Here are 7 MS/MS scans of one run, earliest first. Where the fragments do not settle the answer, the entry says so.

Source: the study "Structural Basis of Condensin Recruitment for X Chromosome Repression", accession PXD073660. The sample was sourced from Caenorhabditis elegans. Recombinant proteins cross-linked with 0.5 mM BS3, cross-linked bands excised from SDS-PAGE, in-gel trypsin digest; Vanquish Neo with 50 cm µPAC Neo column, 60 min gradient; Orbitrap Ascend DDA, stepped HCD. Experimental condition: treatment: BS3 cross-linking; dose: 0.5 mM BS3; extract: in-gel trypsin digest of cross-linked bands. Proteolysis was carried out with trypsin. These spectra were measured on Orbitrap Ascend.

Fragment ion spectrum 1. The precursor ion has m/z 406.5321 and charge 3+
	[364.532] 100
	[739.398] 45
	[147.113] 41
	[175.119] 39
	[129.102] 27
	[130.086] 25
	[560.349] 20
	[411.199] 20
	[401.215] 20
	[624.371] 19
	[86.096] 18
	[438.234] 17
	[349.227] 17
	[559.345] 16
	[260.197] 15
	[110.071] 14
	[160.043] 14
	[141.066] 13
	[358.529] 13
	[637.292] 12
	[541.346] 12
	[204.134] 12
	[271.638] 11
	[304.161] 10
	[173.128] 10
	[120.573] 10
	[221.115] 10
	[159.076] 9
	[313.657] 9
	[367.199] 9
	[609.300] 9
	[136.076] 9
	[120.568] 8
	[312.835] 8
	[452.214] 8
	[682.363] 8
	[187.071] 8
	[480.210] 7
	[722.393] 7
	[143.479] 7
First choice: no reliable match

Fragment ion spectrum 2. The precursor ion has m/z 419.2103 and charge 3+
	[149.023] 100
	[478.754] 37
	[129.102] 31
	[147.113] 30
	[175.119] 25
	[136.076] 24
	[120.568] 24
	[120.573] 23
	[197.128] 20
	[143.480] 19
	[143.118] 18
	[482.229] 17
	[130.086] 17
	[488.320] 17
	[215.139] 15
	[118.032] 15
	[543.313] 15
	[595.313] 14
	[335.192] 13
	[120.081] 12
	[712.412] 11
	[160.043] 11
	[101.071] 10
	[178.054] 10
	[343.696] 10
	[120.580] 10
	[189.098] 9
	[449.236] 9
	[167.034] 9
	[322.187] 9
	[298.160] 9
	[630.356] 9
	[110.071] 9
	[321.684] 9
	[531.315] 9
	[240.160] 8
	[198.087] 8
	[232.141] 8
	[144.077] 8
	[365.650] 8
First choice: no confident match

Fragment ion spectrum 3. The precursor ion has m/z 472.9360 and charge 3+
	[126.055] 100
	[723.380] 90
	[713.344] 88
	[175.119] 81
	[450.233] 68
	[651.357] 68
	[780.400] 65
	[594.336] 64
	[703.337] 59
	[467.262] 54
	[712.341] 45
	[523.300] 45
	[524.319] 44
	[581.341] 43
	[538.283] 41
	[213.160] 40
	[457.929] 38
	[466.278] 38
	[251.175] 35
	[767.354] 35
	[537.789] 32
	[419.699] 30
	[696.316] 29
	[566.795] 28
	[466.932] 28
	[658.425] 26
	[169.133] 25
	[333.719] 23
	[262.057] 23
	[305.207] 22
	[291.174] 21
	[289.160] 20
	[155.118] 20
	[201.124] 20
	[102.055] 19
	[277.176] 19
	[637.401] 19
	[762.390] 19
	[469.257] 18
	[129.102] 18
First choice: TLHKTLKEYQR 0.50
Interpreted peaks:
y1 175.119
y5 723.380
y7^2 469.257
b5 581.341
b5^2 291.174
prec-H2O^3 466.932
prec-NH3^3 467.262
E immonium 102.055

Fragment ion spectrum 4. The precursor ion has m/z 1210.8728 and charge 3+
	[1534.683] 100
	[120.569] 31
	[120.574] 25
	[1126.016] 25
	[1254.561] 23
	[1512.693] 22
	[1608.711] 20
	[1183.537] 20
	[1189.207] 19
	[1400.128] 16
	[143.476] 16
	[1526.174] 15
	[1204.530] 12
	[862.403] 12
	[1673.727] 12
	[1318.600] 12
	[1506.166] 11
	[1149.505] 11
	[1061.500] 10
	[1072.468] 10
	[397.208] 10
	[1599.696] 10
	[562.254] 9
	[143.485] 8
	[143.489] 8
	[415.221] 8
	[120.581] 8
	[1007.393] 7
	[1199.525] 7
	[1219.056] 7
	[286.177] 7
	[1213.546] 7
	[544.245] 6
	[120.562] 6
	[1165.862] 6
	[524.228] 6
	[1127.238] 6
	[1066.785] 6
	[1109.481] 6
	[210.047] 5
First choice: unidentified

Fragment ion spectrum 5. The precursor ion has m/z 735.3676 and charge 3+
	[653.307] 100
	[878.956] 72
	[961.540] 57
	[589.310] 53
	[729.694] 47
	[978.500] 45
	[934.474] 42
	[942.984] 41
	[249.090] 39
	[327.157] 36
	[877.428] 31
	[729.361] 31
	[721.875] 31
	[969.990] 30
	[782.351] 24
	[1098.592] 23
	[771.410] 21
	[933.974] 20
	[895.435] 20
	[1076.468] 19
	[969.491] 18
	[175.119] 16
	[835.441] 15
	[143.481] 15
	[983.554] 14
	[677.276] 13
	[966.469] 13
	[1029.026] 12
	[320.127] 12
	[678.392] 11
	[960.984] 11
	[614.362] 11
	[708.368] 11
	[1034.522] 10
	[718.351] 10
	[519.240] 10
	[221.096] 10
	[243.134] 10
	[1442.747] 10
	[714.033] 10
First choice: M[Oxidation]TAQSQVSWAHPEYIKRR 0.90
Interpreted peaks:
y1 175.119
y7 961.540
y8 1098.592
y11 1442.747
y11^2 721.875
y12^2 771.410
y13^2 835.441
y14^2 878.956
y15^2 942.984
y16^2 978.500
y17^2 1029.026
b2 249.090
b3 320.127
y15-H2O^2 933.974
y15-NH3^2 934.474
y16-H2O^2 969.491
y16-NH3^2 969.990
a2 221.096
prec-CH4SO^3 714.033
prec-H2O^3 729.361
prec-NH3^3 729.694

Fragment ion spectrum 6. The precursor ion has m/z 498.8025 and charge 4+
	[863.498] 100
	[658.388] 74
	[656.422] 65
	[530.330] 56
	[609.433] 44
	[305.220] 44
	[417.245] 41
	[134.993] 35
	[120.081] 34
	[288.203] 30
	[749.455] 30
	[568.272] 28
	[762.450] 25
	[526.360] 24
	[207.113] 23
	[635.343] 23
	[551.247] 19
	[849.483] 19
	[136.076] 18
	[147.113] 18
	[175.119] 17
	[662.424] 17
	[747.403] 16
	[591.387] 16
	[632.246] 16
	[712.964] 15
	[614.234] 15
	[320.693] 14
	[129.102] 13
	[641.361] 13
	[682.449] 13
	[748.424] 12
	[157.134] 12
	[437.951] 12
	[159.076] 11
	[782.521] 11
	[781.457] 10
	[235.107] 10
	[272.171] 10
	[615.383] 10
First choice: no confident match

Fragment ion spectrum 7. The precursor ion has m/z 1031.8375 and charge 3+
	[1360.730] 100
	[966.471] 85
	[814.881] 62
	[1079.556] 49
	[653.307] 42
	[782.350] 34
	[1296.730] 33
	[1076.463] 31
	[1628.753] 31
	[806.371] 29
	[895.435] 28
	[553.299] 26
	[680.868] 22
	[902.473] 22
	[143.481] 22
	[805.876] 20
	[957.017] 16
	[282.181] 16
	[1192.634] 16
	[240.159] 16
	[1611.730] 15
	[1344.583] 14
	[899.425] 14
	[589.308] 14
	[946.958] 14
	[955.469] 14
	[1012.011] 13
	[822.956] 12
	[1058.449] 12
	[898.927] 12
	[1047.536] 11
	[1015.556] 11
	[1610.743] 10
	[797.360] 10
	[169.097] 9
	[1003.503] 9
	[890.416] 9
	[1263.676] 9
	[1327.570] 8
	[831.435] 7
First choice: no reliable match